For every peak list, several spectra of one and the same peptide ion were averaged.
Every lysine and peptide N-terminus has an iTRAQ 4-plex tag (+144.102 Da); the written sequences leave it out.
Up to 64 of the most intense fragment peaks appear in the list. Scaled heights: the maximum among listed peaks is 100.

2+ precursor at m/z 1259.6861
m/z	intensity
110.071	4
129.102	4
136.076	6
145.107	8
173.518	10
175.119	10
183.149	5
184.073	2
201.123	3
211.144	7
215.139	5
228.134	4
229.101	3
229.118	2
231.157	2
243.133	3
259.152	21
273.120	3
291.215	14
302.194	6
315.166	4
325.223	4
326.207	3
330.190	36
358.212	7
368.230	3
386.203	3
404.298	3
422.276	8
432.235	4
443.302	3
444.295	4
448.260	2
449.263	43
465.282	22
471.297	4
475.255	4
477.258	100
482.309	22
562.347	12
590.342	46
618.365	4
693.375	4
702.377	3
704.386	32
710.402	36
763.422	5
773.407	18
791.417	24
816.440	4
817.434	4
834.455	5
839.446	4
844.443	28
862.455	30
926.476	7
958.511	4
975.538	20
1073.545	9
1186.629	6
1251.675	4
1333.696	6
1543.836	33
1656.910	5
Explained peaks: 145.107: cleaved tag; 175.119: y1+; 183.149: int LP-CO; 211.144: int LP; 228.134: int IN; 229.101: int PM; 231.157: a1+; 259.152: b1+; 273.120: int NSA; 302.194: a2+; 315.166: int INS; 330.190: b2+; 358.212: int PLF; 368.230: y3-NH3+; 386.203: int INSA; 449.263: a3+; 465.282: y4-NH3+; 471.297: int LPLF; 477.258: b3+; 482.309: y4+; 562.347: a4+; 590.342: b4+; 618.365: int PLFLF; 693.375: y6-NH3+; 704.386: b5+; 710.402: y6+; 763.422: y13-H2O++; 773.407: b6-H2O+; 791.417: b6+; 834.455: a7+; 839.446: y7+; 844.443: b7-H2O+; 862.455: b7+; 926.476: y8+; 958.511: b8-NH3+; 975.538: b8+; 1073.545: y9+; 1186.629: y10+; 1333.696: y11+; 1543.836: y13+; 1656.910: y14+
Putative IDs: {"NAFINSALPLFLFSEPMPPLR": "firm"}
Theoretical neutral mass: 2517.3576 Da | Intensity explained: 86% | Bond coverage: 16 of 20

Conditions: Species sampled: Plasmodium falciparum. Precursor fragmentation: HCD.